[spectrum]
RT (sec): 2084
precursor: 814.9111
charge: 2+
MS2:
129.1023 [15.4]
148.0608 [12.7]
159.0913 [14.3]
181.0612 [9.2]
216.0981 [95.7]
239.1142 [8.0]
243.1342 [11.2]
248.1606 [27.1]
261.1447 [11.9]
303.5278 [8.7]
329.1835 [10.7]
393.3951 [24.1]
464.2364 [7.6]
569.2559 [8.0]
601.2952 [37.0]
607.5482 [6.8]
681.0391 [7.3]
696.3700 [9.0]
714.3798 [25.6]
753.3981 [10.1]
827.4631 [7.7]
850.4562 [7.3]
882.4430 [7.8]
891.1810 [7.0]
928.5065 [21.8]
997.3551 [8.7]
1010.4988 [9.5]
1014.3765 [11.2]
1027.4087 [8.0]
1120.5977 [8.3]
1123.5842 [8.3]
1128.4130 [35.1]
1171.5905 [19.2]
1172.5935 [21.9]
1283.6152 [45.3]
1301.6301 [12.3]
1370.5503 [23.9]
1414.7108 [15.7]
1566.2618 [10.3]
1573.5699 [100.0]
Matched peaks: 248.1606 y2, 464.2364 y4, 601.2952 y5, 714.3798 y6, 827.4631 y7, 928.5065 y8, 1171.5905 y10, 216.0981 b2, 329.1835 b3, 129.1023 y1-H2O, 696.3700 y6-H2O, 1283.6152 y11-NH3, 239.1142 int(HT), 243.1342 int(LE), 1172.5935 y10+i
ID: SQLENETLLHTDTK [99%]
Elemental formula: C68H113N19O27
Calculated monoisotopic mass: 1627.8053 Da
Error: +1.4 ppm
Species: Schistosoma mansoni
Residues whose order the peaks leave open: S1-Q2, N5-E6, T11-D12, T13-K14

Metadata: Species of origin: Schistosoma mansoni. Recorded for this sample: material: esophageal fragment; time: adult, 45 days after mouse infection. The enzyme used for digestion was trypsin.